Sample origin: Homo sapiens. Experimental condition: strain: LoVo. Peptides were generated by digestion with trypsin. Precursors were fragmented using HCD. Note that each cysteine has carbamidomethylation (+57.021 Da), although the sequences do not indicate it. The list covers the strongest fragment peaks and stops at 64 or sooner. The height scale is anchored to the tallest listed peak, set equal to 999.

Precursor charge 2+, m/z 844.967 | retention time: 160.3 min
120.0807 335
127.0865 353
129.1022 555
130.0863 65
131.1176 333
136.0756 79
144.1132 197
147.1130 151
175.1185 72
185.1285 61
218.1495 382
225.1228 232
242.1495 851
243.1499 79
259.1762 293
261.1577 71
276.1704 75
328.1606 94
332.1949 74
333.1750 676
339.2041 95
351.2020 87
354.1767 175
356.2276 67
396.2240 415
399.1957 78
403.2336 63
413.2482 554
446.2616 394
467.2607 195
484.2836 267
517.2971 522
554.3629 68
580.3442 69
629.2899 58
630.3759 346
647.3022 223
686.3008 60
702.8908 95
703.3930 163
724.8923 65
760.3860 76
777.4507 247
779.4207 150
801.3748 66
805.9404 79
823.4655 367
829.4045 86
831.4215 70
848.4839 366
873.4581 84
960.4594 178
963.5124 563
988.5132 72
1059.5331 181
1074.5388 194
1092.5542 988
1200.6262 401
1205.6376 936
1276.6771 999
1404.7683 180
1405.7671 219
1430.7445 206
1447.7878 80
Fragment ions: 120.0807 is Imm-F, 129.1022 is a1, 130.0863 is y1-NH3, 147.1130 is y1, 185.1285 is internal-AL, 218.1495 is y2, 261.1577 is internal-FL, 332.1949 is internal-AFL, 333.1750 is y3, 396.2240 is b3-NH3, 403.2336 is internal-AFLA, 413.2482 is b3, 446.2616 is y4, 467.2607 is b4-NH3, 484.2836 is b4, 517.2971 is y5, 580.3442 is b5-NH3, 630.3759 is y6, 702.8908 is y13²⁺, 777.4507 is y7, 848.4839 is y8, 963.5124 is y9, 1059.5331 is b9, 1074.5388 is y10-H2O, 1092.5542 is y10, 1205.6376 is y11, 1276.6771 is y12, 1404.7683 is y13, 1405.7671 is y13 M+1
Peptide: [Carbamyl]-LQKALEDAFLAIDAK (strong, 90%); alternatively LQK[Carbamyl]ALEDAFLAIDAK (very weak, 10%)
Mods: carbamylation on the N-terminus
Molecular formula: C76H125N19O24
Share of listed intensity explained: 64%
Cleavages seen: 13 of 14
Protein: Protein phosphatase 1G (PPM1G, O15355)
Position in protein: 90-104
Neutral mass: 1687.919 Da
Residues the ladder does not order: L1-Q2